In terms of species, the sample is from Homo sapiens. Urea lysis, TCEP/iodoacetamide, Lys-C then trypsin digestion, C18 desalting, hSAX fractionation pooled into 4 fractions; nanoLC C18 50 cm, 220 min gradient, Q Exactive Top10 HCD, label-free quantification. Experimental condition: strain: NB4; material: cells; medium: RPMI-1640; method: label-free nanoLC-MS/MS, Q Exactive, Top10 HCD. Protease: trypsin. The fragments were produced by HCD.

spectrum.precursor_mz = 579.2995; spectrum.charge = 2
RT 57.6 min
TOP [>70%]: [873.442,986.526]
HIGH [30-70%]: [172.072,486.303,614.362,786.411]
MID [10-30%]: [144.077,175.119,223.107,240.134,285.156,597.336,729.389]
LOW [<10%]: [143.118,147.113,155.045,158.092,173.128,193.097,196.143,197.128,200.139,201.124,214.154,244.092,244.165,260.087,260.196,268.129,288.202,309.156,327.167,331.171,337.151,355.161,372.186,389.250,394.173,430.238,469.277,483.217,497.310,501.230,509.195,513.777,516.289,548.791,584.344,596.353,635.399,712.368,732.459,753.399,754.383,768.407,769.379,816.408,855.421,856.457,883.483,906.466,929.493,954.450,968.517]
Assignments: y1 175.119; y2 288.202; y3 389.250; y4 486.303; y5 614.362; y6 729.389; y7 786.411; y8 873.442; y9 986.526; b1 172.072; b2 285.156; b3 372.186; y1-NH3 158.092; y4-NH3 469.277; y5-H2O 596.353; y5-NH3 597.336; y6-NH3 712.368; y7-NH3 769.379; y9-H2O 968.517; b2-NH3 268.129; b3-NH3 355.161; a1 144.077; int LS-CO 173.128; int LS 201.124; int DQ 244.092; int SGD 260.087; int QPT-H2O 309.156; int QPT 327.167
Proposed peptides:
1) [+43.0058]-QLSGDQPTIR, 99%
Monoisotopic mass: 1156.5837 Da
Mass error: +0.7 ppm
From protein: Calcineurin B homologous protein 3 (TESC, Q96BS2)
Location: 34-43
Organism: Homo sapiens